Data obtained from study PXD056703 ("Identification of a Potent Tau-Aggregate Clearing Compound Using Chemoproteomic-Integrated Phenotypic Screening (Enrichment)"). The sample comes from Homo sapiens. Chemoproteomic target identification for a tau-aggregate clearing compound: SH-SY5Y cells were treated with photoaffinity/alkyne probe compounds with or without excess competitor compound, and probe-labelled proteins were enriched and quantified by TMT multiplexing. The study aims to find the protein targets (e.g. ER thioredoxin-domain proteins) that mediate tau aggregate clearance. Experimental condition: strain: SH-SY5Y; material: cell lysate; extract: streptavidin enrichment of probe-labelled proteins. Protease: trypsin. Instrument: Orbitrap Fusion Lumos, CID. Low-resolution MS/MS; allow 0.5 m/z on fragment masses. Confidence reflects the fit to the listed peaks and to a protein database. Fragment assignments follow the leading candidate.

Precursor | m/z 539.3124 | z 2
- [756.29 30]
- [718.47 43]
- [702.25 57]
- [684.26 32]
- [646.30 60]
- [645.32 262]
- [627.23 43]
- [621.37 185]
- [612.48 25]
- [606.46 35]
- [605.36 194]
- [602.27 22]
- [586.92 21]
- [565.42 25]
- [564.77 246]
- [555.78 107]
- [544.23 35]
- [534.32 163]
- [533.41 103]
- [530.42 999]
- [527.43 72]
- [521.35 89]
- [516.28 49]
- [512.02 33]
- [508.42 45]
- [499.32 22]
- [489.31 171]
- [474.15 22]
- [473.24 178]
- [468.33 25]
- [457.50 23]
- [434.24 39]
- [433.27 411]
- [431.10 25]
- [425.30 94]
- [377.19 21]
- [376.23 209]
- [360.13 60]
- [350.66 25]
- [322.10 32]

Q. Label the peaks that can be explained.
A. y1 +K(tmt) at 376.23, y2 +G at 433.27, y3 +T at 534.32, y4 +A at 605.36, y5 +L at 718.47, y6^2 +M at 425.30, b3 +DIM at 360.13, b4 +L at 473.24, b5 +A at 544.23, b6 +T at 645.32, b7 +G at 702.25, b6-H2O at 627.23, b7-H2O at 684.26, parent-H2O^2 at 530.42, y1 M+1 at 377.19, y2 M+1 at 434.24, b4 M+1 at 474.15, y4 M+1 at 606.46, b6 M+1 at 646.30

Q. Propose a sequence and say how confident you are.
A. DIMLATGK(tmt)
Estimated confidence: 0.99

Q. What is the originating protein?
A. Fatty acid synthase (FASN, P49327), residues 1575 to 1582.

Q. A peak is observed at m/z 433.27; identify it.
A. For m/z 433.27, the assignment is y2: the last 2 residues (GK), charge 1+.